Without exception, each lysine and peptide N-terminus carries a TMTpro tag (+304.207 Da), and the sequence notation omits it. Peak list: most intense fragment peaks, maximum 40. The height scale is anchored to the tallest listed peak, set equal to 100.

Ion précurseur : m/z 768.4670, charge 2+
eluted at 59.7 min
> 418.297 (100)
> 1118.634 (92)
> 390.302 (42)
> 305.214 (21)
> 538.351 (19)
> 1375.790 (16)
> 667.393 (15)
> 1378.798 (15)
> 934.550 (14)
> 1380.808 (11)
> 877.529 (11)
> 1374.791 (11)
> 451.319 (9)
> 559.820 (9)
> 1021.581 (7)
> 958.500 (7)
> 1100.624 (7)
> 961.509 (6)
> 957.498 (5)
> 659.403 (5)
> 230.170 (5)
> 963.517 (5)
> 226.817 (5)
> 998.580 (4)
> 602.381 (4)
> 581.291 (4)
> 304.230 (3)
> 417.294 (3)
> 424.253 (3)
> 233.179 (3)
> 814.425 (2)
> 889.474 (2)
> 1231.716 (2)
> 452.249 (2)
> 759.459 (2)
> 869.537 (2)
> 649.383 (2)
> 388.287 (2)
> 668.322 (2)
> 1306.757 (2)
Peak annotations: y1 +K = 451.319 | y2 +S = 538.351 | y3 +E = 667.393 | y5 +PI = 877.529 | y6 +G = 934.550 | y7 +S = 1021.581 | y8 +P = 1118.634 | y8²⁺ = 559.820 | b1 +I = 418.297 | b3 +PS = 602.381 | b4 +G = 659.403 | b6 +PI = 869.537 | b7 +E = 998.580 | y3-H2O = 649.383 | y8-H2O = 1100.624 | a1 = 390.302 | precursor-H2O²⁺ = 759.459 | internal-PSGPI = 452.249 | internal-PSGPIE = 581.291 | whole tag = 305.214
ID: IPSGPIESK
Certainty: 99%
PTMs: only the fixed ones | Formula: C57[13C]14H120N12[15N]4O20 | Monoisotopic mass: 1534.9216 Da | Protein match: succinate dehydrogenase (sdhA, Q6MRQ0) | Species: Bdellovibrio bacteriovorus | Order not fixed by the main ion series: P5-I6

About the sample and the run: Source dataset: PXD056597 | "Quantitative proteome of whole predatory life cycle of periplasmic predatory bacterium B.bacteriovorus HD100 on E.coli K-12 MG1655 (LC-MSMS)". Source organism: Bdellovibrio bacteriovorus HD100. The sample: strain: HD100 and K-12 MG1655; material: cell pellet; genotype: wild type; medium: Ca/HEPES buffer. Protease used: trypsin. Analysis was carried out on Orbitrap Fusion Lumos.